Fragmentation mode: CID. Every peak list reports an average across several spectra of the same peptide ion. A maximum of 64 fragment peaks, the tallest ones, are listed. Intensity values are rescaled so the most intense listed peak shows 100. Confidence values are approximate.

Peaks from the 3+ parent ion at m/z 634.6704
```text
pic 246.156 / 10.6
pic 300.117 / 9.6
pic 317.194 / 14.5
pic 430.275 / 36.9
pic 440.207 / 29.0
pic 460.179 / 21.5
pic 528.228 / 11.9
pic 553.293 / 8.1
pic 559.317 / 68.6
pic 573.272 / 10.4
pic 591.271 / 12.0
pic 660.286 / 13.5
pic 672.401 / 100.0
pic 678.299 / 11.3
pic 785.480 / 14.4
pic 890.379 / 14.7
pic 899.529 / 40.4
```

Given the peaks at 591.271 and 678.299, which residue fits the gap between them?
The match is serine (S): gap 87.028, residue mass 87.032.

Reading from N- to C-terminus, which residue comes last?
The residue is arginine (R).

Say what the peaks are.
672.40 -> y6, 559.32 -> y5, 899.53 -> y8, 430.28 -> y4, 440.21 -> int. PDIN, 460.18 -> b4-18, 890.38 -> b8, 317.19 -> y3, 785.48 -> y7, 660.29 -> b6-18, 591.27 -> b5, 678.30 -> b6, 246.16 -> y2, 573.27 -> b5-18, 300.12 -> int. SPD, 553.29 -> int. PDINL

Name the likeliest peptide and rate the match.
#1 ENSFLSPDINLLELAAR, probability 0.99

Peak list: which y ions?
y2, y3, y4, y5, y6, y7 and y8.

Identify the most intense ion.
The m/z 672.401 peak is y6, meaning the last 6 residues (LELAAR), charge 1+.

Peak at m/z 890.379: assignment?
The peak at m/z 890.379 is the ion b8, which here means the first 8 residues (ENSFLSPD), charge 1+.

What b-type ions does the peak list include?
b5, b6 and b8.